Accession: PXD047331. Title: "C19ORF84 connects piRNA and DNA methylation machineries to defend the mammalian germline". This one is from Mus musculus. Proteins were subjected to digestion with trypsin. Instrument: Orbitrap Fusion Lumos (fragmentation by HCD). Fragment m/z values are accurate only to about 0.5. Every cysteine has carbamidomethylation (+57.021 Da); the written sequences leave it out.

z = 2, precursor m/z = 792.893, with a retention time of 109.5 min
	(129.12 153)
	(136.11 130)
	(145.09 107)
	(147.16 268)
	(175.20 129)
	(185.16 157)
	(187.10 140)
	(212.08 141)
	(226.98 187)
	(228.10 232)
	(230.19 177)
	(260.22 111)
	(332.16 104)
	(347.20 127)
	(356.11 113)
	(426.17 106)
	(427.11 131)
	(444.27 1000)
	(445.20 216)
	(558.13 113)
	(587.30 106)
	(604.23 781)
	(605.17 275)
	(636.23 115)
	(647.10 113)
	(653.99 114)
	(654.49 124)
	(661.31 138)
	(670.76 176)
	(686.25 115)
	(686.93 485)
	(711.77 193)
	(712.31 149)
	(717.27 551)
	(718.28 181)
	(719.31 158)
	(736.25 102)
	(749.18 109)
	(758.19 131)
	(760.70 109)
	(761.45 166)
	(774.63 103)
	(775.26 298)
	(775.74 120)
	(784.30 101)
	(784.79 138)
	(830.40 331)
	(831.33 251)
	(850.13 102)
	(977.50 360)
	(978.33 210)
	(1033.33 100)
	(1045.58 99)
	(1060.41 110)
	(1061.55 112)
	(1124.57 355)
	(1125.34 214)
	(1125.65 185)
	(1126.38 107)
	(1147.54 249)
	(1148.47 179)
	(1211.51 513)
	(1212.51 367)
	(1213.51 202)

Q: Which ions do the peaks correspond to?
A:
y1 147.16
y2 260.22
y3 347.20
y4 444.27
y5 604.23
y6 717.27
y7 830.40
y8 977.50
y9 1124.57
y10 1211.51
b2 145.09
y1-H2O 129.12
b3-H2O 228.10
b4-H2O 356.11
y4 isotope 445.20
y5 isotope 605.17
y6 isotope 718.28
y8 isotope 978.33
y10 isotope 1212.51

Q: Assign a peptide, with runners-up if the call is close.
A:
1) GSTQSFM[+15.9949]LLCPSLK, very high, 99%

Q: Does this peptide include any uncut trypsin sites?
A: Zero missed sites.